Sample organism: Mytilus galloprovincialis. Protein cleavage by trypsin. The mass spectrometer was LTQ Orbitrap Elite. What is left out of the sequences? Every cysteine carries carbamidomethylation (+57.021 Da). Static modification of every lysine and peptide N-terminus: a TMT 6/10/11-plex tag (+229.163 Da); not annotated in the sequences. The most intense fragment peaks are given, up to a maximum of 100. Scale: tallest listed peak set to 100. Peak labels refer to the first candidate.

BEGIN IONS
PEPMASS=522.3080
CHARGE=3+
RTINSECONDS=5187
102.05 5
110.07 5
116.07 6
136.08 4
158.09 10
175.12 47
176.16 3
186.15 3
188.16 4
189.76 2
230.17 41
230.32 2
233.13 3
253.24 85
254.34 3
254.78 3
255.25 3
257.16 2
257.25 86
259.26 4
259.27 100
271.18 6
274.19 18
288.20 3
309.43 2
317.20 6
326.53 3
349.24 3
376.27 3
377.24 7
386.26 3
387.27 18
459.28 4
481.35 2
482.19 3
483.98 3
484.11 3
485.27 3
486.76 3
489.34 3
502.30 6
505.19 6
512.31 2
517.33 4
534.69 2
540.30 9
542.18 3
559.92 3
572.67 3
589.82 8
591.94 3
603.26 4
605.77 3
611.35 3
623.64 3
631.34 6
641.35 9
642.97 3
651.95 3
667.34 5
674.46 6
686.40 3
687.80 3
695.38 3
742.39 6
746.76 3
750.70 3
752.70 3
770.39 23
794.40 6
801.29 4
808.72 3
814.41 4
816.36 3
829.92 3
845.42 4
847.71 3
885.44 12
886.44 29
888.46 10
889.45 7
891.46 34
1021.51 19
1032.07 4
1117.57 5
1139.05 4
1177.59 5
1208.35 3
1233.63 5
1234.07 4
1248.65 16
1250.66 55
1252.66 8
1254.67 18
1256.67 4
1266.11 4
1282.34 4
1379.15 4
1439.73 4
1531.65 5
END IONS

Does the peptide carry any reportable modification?
None to report.

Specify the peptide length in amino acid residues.
The peptide is 9 residues long.

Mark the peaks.
102.05 [imm E]; 136.08 [imm Y]; 158.09 [y1-NH3]; 175.12 [y1]; 230.17 [cleaved tag]; 271.18 [y2-NH3]; 288.20 [y2]; 317.20 [b1]; 386.26 [b3++]; 387.27 [y3]; 485.27 [y4-NH3]; 502.30 [y4]; 589.82 [b6++]; 631.34 [y5]; 674.46 [b2]; 794.40 [y6]; 891.46 [y7]

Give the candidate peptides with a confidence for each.
- SKPYEDVLR, confident